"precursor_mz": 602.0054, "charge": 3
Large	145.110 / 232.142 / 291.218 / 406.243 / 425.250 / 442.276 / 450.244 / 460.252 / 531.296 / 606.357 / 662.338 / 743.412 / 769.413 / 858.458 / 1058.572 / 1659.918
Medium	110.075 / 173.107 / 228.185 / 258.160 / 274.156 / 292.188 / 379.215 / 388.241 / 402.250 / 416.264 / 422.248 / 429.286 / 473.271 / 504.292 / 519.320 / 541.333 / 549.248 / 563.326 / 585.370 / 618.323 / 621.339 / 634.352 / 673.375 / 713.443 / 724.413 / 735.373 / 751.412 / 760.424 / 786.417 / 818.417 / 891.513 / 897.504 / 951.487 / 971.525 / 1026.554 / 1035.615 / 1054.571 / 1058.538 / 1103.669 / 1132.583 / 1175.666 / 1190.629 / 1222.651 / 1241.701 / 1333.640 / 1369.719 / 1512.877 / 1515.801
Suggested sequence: (itraq4)-FSALAEK(itraq4)YSIDK(itraq4) (confidence 0.99)
Elemental formula: C75[13C]9H134N17[15N]3O23
Calculated monoisotopic mass: 1803.0144 Da
Mass error: -11.1 ppm
Intensity explained: 29%
Organism: Acidithiobacillus ferrooxidans
Observed mass: 1802.994 Da
Peaks accounted for: 291.218 y1, 406.243 y2, 519.320 y3, 606.357 y4, 769.413 y5, 1241.701 y8, 1512.877 y11, 379.215 b2, 450.244 b3, 563.326 b4, 1035.615 b7, 751.412 y5-H2O, 634.352 b9-H2O++, 422.248 a3, 145.110 cleaved tag

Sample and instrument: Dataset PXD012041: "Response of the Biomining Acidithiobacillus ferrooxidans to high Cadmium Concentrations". Species sampled: Acidithiobacillus ferrooxidans ATCC 53993. Experimental condition: strain: ATCC 53993; material: cells; itraq mix: control (114), adapted to 100 mM CdSO4 (115), 60 min shock in 75 mM CdSO4 (116). Cleavage enzyme: trypsin. Instrument for these spectra: TripleTOF 5600.